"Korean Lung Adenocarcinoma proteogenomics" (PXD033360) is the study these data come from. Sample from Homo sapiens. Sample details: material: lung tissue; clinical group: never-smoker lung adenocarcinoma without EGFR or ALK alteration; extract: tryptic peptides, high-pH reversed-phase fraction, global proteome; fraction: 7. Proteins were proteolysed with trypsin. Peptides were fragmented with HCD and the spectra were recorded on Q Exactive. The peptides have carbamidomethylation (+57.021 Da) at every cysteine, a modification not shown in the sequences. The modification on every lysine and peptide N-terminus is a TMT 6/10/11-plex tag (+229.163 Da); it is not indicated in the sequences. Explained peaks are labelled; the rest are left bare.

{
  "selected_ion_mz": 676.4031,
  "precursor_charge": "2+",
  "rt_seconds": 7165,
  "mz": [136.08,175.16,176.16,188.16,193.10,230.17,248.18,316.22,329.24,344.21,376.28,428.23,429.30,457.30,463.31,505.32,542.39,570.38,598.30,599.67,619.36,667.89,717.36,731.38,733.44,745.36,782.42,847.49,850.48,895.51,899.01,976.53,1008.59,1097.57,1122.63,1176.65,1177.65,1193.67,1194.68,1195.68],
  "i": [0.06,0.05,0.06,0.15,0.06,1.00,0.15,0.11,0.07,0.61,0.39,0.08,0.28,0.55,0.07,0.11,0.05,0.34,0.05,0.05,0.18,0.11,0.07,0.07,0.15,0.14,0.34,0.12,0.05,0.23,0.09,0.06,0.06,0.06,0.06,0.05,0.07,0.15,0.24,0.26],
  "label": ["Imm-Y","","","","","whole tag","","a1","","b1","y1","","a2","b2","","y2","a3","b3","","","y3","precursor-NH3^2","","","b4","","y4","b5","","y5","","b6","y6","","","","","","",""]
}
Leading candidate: NIIYNEK
How sure: high, 99%
Could also be: nothing close
PTMs: only the fixed ones
Molecular formula: C56[13C]8H104N12[15N]2O17
Calculated monoisotopic mass: 1350.7913 Da
Share of listed intensity explained: 69%
Protein: Ethanolamine kinase 1 (ETNK1, Q9HBU6)
Residues: 315-321
Organism: Homo sapiens
Neutral mass: 1350.792 Da